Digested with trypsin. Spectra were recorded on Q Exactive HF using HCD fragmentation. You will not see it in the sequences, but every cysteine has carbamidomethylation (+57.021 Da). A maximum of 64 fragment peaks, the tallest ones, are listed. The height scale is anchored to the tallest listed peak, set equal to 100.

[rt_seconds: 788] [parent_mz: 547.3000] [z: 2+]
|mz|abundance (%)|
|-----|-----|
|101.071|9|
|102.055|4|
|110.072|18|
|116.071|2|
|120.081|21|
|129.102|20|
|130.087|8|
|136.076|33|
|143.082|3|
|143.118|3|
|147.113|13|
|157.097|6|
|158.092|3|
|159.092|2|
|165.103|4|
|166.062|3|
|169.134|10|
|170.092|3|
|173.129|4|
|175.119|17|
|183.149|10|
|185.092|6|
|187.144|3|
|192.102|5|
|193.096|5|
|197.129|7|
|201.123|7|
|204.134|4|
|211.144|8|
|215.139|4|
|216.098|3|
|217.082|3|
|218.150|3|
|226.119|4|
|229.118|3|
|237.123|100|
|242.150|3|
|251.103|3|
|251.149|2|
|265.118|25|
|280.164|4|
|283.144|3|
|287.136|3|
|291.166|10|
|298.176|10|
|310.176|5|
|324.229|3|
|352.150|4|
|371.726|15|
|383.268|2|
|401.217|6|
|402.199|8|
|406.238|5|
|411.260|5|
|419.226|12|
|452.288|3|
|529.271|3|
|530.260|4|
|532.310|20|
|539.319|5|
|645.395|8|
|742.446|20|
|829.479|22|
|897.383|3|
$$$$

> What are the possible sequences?
TYSPIIQSGK (very strong, 99%)

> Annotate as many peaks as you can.
mz,ion
237.12,a2
136.08,imm. Y
265.12,b2
829.48,y8
742.45,y7
532.31,y5
129.10,y1-H2O
371.73,y7^2+
147.11,y1
419.23,y4
183.15,PI-CO internal
291.17,y3
298.18,SPI internal
101.07,imm. Q
130.09,y1-NH3
645.40,y6
402.20,y4-NH3
211.14,PI internal
185.09,SP internal
157.10,SP-CO internal
401.22,y4-H2O
406.24,y8-H2O^2+
539.32,PIIQS internal
411.26,SPII internal
280.16,SPI-H2O internal
352.15,b3
204.13,y2
452.29,PIIQ internal
324.23,PII internal
251.10,YS internal
216.10,QS internal
242.15,IQ internal

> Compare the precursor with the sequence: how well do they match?
The theoretical value, m/z 547.2980, yields a relative error of +3.6 ppm.

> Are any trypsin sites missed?
Zero.

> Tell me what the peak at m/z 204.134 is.
The peak at m/z 204.134 comes from y2, that is, the last 2 residues (GK), charge 1+.

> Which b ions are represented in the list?
b2 and b3.